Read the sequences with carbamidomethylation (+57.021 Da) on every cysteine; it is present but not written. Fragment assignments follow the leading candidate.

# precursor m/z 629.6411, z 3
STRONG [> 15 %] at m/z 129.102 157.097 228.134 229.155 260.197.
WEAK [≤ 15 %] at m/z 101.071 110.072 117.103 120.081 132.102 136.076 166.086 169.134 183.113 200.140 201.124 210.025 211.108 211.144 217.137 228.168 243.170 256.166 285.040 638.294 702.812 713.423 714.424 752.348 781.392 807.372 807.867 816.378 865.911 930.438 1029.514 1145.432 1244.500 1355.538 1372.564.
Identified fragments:
132.102,y1 +L
260.197,y2 +K
781.392,y6
638.294,y10²⁺
702.812,y11²⁺ +E
752.348,y12²⁺ +V
816.378,y13²⁺ +Q
865.911,y14²⁺ +V
157.097,b2 +GV
256.166,b3 +V
243.170,y2-NH3
807.372,y13-H2O²⁺
807.867,y13-NH3²⁺
129.102,a2
228.168,a3
200.140,VQ-CO internal
228.134,VQ internal
101.071,imm Q
110.072,imm H
120.081,imm F
Top candidate: GVVQVENENHCDFVKL
Conf.: very strong, 99%
Mods: only the fixed ones; Calculated monoisotopic mass: 1885.8992 Da; Error: +1.2 ppm; Cleavages seen: 8 of 15; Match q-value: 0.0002; Precursor neutral mass: 1885.901 Da; Residues the ladder does not order: G1-V2, N7-H10, C11-V14

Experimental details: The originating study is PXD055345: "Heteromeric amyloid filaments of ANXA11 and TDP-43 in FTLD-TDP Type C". Material from Homo sapiens was analysed. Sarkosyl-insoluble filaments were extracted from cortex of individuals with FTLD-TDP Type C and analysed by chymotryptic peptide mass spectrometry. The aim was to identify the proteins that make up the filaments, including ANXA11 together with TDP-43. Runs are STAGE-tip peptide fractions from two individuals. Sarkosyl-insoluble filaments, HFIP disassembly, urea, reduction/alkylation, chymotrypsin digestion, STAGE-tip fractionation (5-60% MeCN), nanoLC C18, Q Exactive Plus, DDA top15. The sample: material: prefrontal cortex, sarkosyl-insoluble filament extract; clinical group: FTLD-TDP type C; extract: sarkosyl-insoluble, chymotrypsin digest; fraction: 3. Digestion protease: chymotrypsin. For these measurements the instrument was Q Exactive Plus and fragmentation was done by HCD.